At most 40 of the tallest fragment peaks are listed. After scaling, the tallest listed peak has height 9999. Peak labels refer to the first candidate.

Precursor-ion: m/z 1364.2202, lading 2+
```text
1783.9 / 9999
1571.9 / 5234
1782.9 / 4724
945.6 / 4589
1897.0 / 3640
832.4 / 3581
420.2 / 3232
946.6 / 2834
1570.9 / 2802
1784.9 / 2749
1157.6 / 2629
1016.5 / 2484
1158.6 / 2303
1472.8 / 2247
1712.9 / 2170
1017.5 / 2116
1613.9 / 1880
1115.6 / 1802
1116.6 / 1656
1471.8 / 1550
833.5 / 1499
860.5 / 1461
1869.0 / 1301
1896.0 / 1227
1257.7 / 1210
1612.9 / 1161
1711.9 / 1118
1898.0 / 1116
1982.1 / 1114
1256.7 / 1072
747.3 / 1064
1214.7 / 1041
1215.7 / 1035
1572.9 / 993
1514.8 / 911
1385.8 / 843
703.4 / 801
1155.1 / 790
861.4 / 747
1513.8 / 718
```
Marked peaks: 747.3 (y(8)), 860.5 (y(9)), 1016.5 (y(11)), 1115.6 (y(12)), 1214.7 (y(13)), 1471.8 (y(16)), 1570.9 (y(17)), 1782.9 (y(19)), 1896.0 (y(20)), 420.2 (b(1)), 703.4 (b(3)), 832.4 (b(4)), 945.6 (b(5)), 1157.6 (b(7)), 1256.7 (b(8)), 1513.8 (b(11)), 1612.9 (b(12)), 1711.9 (b(13)), 833.5 (b(4) 13C), 861.4 (y(9) 13C), 946.6 (b(5) 13C), 1158.6 (b(7) 13C)
Putative peptide: (tmtpro)-DPWELPDVSGLVVGVLGGTGDQGR
Conf.: 90%
Competing matches: none
Theoretical neutral mass: 2726.4200 Da
Mass error: +2.1 ppm
Bonds covered: 11 of 23
Order not fixed by the main ion series: P2-W3, P6-D7, S9-L11, G14-V15, G17-R24

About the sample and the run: The analysed material came from Streptomyces formicae. Conditions of this sample: material: whole-cell biomass; medium: SFM agar; time: 5 days growth. The digesting enzyme was trypsin. These are CID spectra acquired on Orbitrap Eclipse. Fragment tolerance: 0.5 m/z.